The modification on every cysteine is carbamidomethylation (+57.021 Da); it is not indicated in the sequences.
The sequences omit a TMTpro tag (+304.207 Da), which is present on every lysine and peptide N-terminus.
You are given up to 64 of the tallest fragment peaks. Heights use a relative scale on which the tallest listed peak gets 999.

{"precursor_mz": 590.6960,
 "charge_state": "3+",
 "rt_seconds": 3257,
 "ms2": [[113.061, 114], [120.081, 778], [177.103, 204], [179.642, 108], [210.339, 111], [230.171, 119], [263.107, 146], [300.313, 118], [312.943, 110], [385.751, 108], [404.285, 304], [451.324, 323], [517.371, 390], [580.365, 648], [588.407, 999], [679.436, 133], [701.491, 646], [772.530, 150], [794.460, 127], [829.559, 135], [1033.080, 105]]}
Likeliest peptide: VLALAGFDVEK
P(correct): 99%
Modified residues: only the fixed ones | Calculated monoisotopic mass: 1769.0584 Da | Matched intensity: 81% | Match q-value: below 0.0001 | Protein match: Protein LZIC (Lzic, Q8K3C3) | Order not shown by the fragments: none
Ion assignments: b3 (588.407), Imm-F (120.081), y2 (580.365), b4 (701.491), b2 (517.371), y1 (451.324), b1 (404.285), b5 (772.530), internal FD (263.107), b6 (829.559), y3 (679.436), y4 (794.460)

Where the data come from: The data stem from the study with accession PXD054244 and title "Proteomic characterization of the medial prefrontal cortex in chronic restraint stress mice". The sample under study is from Mus musculus. Recorded for this sample: material: medial prefrontal cortex. enzyme=trypsin. The mass spectrometer was Orbitrap Fusion Lumos.